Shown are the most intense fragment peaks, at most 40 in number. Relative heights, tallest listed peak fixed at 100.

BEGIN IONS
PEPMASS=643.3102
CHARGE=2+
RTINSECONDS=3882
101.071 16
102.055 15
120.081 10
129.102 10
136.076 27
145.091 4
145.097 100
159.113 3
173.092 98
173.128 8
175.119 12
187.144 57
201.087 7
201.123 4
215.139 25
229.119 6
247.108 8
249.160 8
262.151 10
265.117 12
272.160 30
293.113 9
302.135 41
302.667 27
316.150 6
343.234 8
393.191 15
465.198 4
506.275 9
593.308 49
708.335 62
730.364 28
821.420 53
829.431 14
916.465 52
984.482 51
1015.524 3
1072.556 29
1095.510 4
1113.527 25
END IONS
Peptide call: TAEYLDSIMSR (99%)
PTMs: none; Chemical formula: C54H88N14O20S; Calculated mass: 1284.6020 Da; Precursor error: +3.0 ppm; Intensity explained: 65%; Cleavages seen: 9 of 10; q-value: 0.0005; Neutral mass: 1284.606 Da; Order not fixed by the main ion series: T1-A2
What each peak is: E immonium (102.055), Y immonium (136.076), a2 (145.097), b2 (173.092), SI-CO internal (173.128), y1 (175.119), AE internal (201.087), SI internal (201.123), LD internal (229.119), y2 (262.151), EY-CO internal (265.117), EY internal (293.113), b3 (302.135), LDS internal (316.150), y3 (393.191), b4 (465.198), y4 (506.275), y5 (593.308), y6 (708.335), y7 (821.420), y8 (984.482), y9-H2O (1095.510), y9 (1113.527)

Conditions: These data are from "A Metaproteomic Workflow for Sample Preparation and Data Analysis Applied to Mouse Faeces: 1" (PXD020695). The sample: organism: mouse gut metagenome; material: faeces. Proteolysis: trypsin. The peptide ions were fragmented by HCD; the mass spectrometer was Q Exactive HF.